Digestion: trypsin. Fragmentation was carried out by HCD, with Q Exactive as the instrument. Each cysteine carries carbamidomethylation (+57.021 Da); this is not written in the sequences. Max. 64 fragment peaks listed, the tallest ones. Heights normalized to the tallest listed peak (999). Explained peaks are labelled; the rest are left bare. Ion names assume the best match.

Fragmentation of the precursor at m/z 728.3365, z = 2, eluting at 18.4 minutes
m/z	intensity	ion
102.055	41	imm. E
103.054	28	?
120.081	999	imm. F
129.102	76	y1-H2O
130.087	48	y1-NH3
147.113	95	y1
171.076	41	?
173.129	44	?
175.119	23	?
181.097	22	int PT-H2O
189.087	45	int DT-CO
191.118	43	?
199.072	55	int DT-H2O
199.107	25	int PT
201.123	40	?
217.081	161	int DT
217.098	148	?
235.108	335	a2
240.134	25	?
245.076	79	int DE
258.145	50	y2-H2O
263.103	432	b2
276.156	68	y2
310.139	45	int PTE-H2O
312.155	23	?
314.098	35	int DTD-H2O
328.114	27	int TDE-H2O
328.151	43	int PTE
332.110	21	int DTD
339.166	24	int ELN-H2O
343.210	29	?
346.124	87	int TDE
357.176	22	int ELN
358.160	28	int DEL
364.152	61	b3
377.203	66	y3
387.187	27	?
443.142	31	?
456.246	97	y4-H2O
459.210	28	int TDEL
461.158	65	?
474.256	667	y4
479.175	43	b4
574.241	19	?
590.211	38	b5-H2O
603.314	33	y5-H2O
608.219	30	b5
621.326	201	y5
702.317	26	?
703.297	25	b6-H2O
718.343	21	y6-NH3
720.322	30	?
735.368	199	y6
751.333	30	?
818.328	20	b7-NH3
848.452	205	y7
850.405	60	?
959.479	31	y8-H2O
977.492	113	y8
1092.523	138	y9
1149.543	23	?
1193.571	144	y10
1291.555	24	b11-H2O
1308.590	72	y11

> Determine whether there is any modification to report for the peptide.
No modifications to list.

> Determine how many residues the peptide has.
It contains 12 residues.

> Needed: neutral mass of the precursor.
1454.658 Da [(m/z − 1.00728) × 2].

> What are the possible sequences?
FDTDELNFPTEK [99%]

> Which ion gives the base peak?
The ion observed at m/z 120.081 is imm. F. It represents the immonium ion of phenylalanine.

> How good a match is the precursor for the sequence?
Calculated m/z: 728.3355; error: +1.3 ppm.

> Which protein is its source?
Sodium/potassium-transporting ATPase subunit alpha-2 (Atp1a2, Q6PIE5), residues 568 to 579.

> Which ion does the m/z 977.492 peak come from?
Identity of m/z 977.492: y8 - the last 8 residues (ELNFPTEK), charge 1+.